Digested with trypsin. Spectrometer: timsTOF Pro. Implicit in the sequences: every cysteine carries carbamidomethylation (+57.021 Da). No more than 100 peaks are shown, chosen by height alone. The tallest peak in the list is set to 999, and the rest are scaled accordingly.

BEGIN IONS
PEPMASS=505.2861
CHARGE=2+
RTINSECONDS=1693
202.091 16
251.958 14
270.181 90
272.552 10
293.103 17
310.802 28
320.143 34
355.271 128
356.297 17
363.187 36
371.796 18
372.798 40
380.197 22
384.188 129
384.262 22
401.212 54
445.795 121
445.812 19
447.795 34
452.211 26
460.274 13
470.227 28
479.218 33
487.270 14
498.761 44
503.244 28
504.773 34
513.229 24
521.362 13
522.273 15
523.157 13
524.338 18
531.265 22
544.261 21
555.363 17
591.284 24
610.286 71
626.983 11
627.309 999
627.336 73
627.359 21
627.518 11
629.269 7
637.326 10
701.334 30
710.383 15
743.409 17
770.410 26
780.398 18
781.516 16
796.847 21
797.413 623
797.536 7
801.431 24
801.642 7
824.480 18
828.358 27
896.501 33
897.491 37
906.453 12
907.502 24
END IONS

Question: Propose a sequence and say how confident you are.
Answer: LVGIPEPER (high)

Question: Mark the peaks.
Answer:
- 401.212: y_3
- 627.309: y_5
- 797.413: y_7
- 270.181: b_3
- 384.188: y_3-NH3
- 513.229: y_4-NH3
- 610.286: y_5-NH3

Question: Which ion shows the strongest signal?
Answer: That peak, m/z 627.309, is y_5: the last 5 residues (PEPER), charge 1+.

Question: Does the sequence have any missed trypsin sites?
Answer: Missed cleavages: none.

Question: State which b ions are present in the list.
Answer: b3.

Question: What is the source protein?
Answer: Nickel import system ATP-binding protein NikD (BruAb2_0688, Q577T9), residues 139 to 147.